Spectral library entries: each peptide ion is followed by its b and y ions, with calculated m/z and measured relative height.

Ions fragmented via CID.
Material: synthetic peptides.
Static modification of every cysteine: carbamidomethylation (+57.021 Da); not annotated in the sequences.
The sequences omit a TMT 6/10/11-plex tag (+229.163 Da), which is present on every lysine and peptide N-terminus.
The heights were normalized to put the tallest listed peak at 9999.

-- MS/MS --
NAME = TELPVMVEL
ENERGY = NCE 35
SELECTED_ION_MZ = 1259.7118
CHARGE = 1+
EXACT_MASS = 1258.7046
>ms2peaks
| 460.260 | 2600 | "b2";
| 573.345 | 5200 | "b3";
| 670.397 | 700 | "b4";
| 687.375 | 500 | "y6";
| 769.466 | 3798 | "b5";
| 800.459 | 200 | "y7";
| 900.506 | 6298 | "b6";
| 999.575 | 8100 | "b7";
| 1128.617 | 9999 | "b8"

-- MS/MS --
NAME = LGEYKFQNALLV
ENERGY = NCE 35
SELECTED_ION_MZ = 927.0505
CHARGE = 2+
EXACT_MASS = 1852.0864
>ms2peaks
| 343.254 | 200 | "b1";
| 400.276 | 100 | "b2";
| 529.318 | 500 | "b3";
| 598.858 | 200 | "b6++";
| 657.393 | 100 | "y6";
| 662.887 | 600 | "b7++";
| 692.382 | 200 | "b4";
| 719.908 | 2400 | "b8++";
| 755.427 | 6498 | "b9++";
| 755.927 | 400 | "y11++";
| 804.461 | 300 | "y7";
| 811.969 | 9999 | "b10++";
| 868.511 | 7299 | "b11++";
| 1049.640 | 300 | "b5";
| 1161.719 | 100 | "y8";
| 1196.708 | 200 | "b6";
| 1324.767 | 400 | "b7";
| 1453.825 | 100 | "y10";
| 1510.847 | 200 | "y11"

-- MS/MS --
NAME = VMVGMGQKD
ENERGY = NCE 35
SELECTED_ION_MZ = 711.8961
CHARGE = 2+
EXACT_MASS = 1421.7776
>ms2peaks
| 329.239 | 4499 | "b1";
| 432.726 | 700 | "y6++";
| 460.279 | 6601 | "b2";
| 491.303 | 1400 | "y2";
| 547.780 | 200 | "y8++";
| 559.348 | 4399 | "b3";
| 616.369 | 3798 | "b4";
| 619.361 | 700 | "y3";
| 645.377 | 5600 | "b8++";
| 676.383 | 3999 | "y4";
| 747.409 | 1899 | "b5";
| 804.431 | 900 | "b6";
| 807.423 | 1700 | "y5";
| 864.445 | 9999 | "y6";
| 932.490 | 1400 | "b7";
| 963.513 | 4399 | "y7";
| 1094.554 | 7299 | "y8"

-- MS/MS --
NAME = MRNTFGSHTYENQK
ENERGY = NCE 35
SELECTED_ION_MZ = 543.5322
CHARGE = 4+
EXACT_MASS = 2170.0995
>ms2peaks
| 309.692 | 810 | "y3++";
| 316.181 | 270 | "b3++";
| 366.705 | 540 | "b4++";
| 374.214 | 270 | "y4++";
| 376.276 | 7568 | "y1";
| 387.533 | 1621 | "b8+++";
| 421.215 | 6215 | "b9+++";
| 455.745 | 810 | "y5++";
| 468.750 | 540 | "b6++";
| 475.570 | 2973 | "b10+++";
| 480.575 | 540 | "y10+++";
| 504.334 | 4594 | "y2";
| 506.269 | 1351 | "y6++";
| 512.266 | 5673 | "b7++";
| 514.258 | 1081 | "y11+++";
| 517.312 | 810 | "b2";
| 518.584 | 9999 | "b11+++";
| 556.598 | 5136 | "b12+++";
| 580.795 | 8920 | "b8++";
| 599.284 | 6484 | "b13+++";
| 618.377 | 6215 | "y3";
| 631.355 | 4055 | "b3";
| 646.825 | 270 | "y9++";
| 712.851 | 2973 | "b10++";
| 732.402 | 270 | "b4";
| 747.420 | 4323 | "y4";
| 777.372 | 3513 | "b11++";
| 834.393 | 1081 | "b12++";
| 910.483 | 540 | "y5"

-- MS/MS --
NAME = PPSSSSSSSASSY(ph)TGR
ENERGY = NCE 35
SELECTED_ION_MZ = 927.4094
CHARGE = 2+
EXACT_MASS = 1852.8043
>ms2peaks
| 327.223 | 300 | "b1";
| 333.188 | 800 | "y3";
| 424.276 | 500 | "b2";
| 498.195 | 200 | "y9++";
| 511.308 | 1700 | "b3";
| 541.711 | 400 | "y10++";
| 576.218 | 1899 | "y4";
| 585.227 | 100 | "y11++";
| 598.340 | 2900 | "b4";
| 663.250 | 2700 | "y5";
| 672.259 | 200 | "y13++";
| 685.372 | 3501 | "b5";
| 715.775 | 200 | "y14++";
| 750.282 | 7499 | "y6";
| 764.302 | 1500 | "y15++";
| 772.404 | 6098 | "b6";
| 821.319 | 4399 | "y7";
| 859.436 | 4299 | "b7";
| 908.351 | 9999 | "y8";
| 946.468 | 5000 | "b8";
| 995.383 | 3999 | "y9";
| 1033.500 | 4199 | "b9";
| 1082.415 | 3300 | "y10";
| 1104.537 | 9198 | "b10";
| 1169.447 | 2800 | "y11";
| 1191.569 | 4699 | "b11";
| 1256.479 | 2400 | "y12";
| 1278.601 | 2400 | "b12";
| 1343.511 | 2300 | "y13";
| 1430.543 | 2900 | "y14";
| 1521.631 | 700 | "b13";
| 1527.596 | 5097 | "y15";
| 1622.678 | 600 | "b14";
| 1679.700 | 2199 | "b15"

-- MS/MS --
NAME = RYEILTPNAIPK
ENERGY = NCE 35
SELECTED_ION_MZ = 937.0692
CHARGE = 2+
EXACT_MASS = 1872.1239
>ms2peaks
| 376.276 | 1300 | "y1";
| 386.271 | 300 | "b1";
| 473.328 | 9999 | "y2";
| 503.300 | 100 | "b6++";
| 549.335 | 200 | "b2";
| 586.413 | 600 | "y3";
| 608.848 | 1300 | "b8++";
| 644.367 | 900 | "b9++";
| 657.450 | 600 | "y4";
| 678.377 | 1200 | "b3";
| 700.909 | 300 | "b10++";
| 749.435 | 400 | "b11++";
| 771.493 | 600 | "y5";
| 791.461 | 600 | "b4";
| 868.545 | 2199 | "y6";
| 904.545 | 6699 | "b5";
| 969.593 | 600 | "y7";
| 1005.593 | 1200 | "b6";
| 1082.677 | 300 | "y8";
| 1195.761 | 600 | "y9";
| 1216.689 | 500 | "b8";
| 1287.726 | 1200 | "b9";
| 1324.804 | 100 | "y10";
| 1400.810 | 7099 | "b10";
| 1487.867 | 400 | "y11";
| 1497.863 | 200 | "b11"

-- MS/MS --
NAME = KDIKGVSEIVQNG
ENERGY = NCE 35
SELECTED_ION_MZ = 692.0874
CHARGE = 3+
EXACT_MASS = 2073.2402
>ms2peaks
| 294.218 | 108 | "b1++";
| 318.141 | 322 | "y3";
| 351.731 | 1397 | "b2++";
| 408.273 | 108 | "b3++";
| 417.209 | 215 | "y4";
| 530.293 | 108 | "y5";
| 586.902 | 7312 | "b4++";
| 587.428 | 1075 | "b1";
| 615.413 | 322 | "b5++";
| 630.361 | 1828 | "y10++";
| 659.336 | 215 | "y6";
| 664.947 | 1290 | "b6++";
| 702.455 | 322 | "b2";
| 708.463 | 430 | "b7++";
| 744.417 | 108 | "y12++";
| 746.368 | 108 | "y7";
| 772.984 | 4299 | "b8++";
| 815.539 | 860 | "b3";
| 829.526 | 7096 | "b9++";
| 879.061 | 9999 | "b10++";
| 902.458 | 108 | "y9";
| 943.090 | 5052 | "b11++";
| 1229.818 | 215 | "b5";
| 1372.800 | 108 | "y11"